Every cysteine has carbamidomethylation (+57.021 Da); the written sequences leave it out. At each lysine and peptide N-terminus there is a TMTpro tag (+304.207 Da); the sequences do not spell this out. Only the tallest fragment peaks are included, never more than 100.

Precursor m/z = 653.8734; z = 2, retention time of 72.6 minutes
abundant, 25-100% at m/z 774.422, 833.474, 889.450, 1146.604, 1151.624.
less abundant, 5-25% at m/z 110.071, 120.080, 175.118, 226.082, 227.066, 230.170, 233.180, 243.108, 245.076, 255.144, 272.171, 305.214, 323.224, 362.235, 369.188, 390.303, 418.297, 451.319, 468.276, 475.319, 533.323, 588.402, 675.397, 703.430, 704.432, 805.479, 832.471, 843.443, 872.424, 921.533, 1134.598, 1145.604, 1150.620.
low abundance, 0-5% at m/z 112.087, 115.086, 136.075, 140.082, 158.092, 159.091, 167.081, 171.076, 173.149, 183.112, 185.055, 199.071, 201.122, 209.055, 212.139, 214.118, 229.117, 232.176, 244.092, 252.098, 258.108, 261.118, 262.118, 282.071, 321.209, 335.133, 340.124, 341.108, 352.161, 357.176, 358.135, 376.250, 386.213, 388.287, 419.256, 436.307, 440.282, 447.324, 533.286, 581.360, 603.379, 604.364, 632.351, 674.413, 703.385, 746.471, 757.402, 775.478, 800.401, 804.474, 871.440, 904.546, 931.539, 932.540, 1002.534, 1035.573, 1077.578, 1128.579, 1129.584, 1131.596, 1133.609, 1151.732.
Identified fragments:
- 175.12: y1
- 272.17: y2
- 386.21: y3
- 533.29: y4
- 632.35: y5
- 703.39: y6
- 774.42: y7
- 889.45: y8
- 418.30: b1
- 533.32: b2
- 604.36: b3
- 675.40: b4
- 921.53: b6
- 1035.57: b7
- 158.09: y1-NH3
- 255.14: y2-NH3
- 369.19: y3-NH3
- 757.40: y7-NH3
- 871.44: y8-H2O
- 872.42: y8-NH3
- 390.30: a1
- 258.11: int. DAA
- 357.18: int. DAAV
- 112.09: immonium R-NH3
- 120.08: immonium F
- 305.21: cleaved tag
Call: IDAAVFNPR
Probability correct: 99%
Lower-ranked matches: nothing close
Mods: only the fixed ones | Chemical formula: C53[13C]7H96N14[15N]2O16 | Monoisotopic mass: 1305.7366 Da | Explained intensity: 42% | Bond coverage: 8 of 8 | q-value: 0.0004 | Source protein: Macrophage metalloelastase (MMP12, P39900) | Protein positions: 380-388 | Organism: Homo sapiens | Observed mass: 1305.732 Da

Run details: Organism: Homo sapiens. Enzymatic digestion was performed using trypsin. The instrument in this experiment was Orbitrap Exploris 480; ions were fragmented by HCD.